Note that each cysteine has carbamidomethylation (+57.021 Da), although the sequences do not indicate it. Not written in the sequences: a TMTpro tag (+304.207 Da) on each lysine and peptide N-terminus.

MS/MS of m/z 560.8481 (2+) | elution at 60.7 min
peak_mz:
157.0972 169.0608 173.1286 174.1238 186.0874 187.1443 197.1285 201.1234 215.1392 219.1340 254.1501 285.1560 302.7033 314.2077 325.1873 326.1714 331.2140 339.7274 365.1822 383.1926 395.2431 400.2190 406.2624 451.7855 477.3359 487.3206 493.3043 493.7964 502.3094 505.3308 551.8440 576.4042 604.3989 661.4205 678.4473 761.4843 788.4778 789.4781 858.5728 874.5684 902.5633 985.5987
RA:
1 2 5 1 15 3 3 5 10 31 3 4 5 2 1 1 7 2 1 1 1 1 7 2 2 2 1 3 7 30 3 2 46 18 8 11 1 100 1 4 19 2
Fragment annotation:
m/z 789.4781: b5
m/z 604.3989: b3
m/z 219.1340: y2
m/z 505.3308: b2
m/z 902.5633: b6
m/z 661.4205: b4
m/z 186.0874: int GQ
m/z 761.4843: a5
m/z 215.1392: int IT
m/z 406.2624: b1
m/z 201.1234: y2-H2O
m/z 285.1560: int VGQ
m/z 874.5684: a6
m/z 187.1443: int IT-CO
m/z 197.1285: int IT-H2O
m/z 551.8440: prec-H2O++
m/z 576.4042: a3
m/z 487.3206: b2-H2O
m/z 477.3359: a2
m/z 314.2077: y3-H2O
m/z 985.5987: b7-H2O
m/z 400.2190: int GQIT
m/z 157.0972: int VG
Putative peptide: TVVGQITV
Estimated probability: 0.99
Formula: C44[13C]7H90N10[15N]2O15
Explained intensity: 85%
Cleavages seen: 6 of 7
Cleavage: one end was not made by the enzyme

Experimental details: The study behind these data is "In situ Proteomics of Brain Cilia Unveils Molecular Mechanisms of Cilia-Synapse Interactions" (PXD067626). Sample organism: Mus musculus. Conditions of this sample: extract: streptavidin-enriched biotinylated proteins; fraction: fraction 6. Digestion was done with trypsin. Fragmentation was carried out by HCD.